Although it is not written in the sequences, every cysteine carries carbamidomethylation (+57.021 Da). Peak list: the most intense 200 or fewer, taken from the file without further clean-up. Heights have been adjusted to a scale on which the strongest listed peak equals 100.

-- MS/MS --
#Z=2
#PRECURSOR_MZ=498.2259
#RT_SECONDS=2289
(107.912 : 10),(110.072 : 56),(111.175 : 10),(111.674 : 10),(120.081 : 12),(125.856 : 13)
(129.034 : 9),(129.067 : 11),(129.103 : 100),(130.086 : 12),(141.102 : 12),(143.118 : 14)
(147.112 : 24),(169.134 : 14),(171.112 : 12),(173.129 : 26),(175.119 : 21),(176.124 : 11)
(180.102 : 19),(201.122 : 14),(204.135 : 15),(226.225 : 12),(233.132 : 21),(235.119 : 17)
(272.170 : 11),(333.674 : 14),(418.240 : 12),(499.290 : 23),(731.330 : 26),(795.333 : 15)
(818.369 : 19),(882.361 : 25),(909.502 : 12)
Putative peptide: LSDDM[+15.9949]GVSR [firm, 99%]
Mods: oxidation on M5; Formula: C38H66N12O17S; Calculated monoisotopic mass: 994.4390 Da; Error: -1.7 ppm; Backbone bonds with an ion: 4 of 8; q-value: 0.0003; Species: Bordetella bronchiseptica; Residues the ladder does not order: D3-M5, G6-S8
Peak annotations:
175.119  y1
418.240  y4
795.333  y7
882.361  y8
201.122  b2
731.330  y7-64
818.369  y8-64
173.129  a2

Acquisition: Sample organism: Bordetella bronchiseptica. Sample conditions: material: cells; medium: Stainer-Scholte medium. Protease for the digest: trypsin. Spectrometer: Q Exactive.